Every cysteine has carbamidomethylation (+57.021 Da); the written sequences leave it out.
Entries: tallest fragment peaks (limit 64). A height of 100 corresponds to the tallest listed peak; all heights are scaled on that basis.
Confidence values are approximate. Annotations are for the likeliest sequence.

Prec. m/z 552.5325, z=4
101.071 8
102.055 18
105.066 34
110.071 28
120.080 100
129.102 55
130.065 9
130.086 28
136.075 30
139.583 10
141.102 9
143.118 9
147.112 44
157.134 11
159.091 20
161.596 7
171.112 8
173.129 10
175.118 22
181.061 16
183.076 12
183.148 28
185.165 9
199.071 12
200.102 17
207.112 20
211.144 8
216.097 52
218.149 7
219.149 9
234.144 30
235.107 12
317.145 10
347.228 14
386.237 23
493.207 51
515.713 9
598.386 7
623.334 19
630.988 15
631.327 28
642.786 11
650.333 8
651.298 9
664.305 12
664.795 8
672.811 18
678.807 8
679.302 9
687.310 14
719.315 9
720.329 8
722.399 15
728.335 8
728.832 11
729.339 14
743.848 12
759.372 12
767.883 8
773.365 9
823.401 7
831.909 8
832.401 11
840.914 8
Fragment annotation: 101.071 [imm(Q)] | 102.055 [imm(E)] | 110.071 [imm(H)] | 120.080 [imm(F)] | 129.102 [y1-H2O+] | 130.086 [y1-NH3+] | 147.112 [y1+] | 199.071 [b2-NH3+] | 216.097 [b2+] | 234.144 [y2+] | 317.145 [b3+] | 347.228 [y3+] | 515.713 [b9++] | 623.334 [y5+] | 630.988 [y17+++] | 631.327 [y17+++ 13C] | 642.786 [b12-NH3++] | 651.298 [b12++] | 722.399 [y6+] | 831.909 [y15-H2O++] | 832.401 [y15-NH3++] | 840.914 [y15++]
ID: SQTPIEQAHIASAIVFELSK with a potassium ion in place of a proton (+37.956 Da) (unlocalised)
Estimated confidence: 90%
Not ruled out: -

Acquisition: Proteolysis was carried out with trypsin. Setup: Q Exactive, HCD.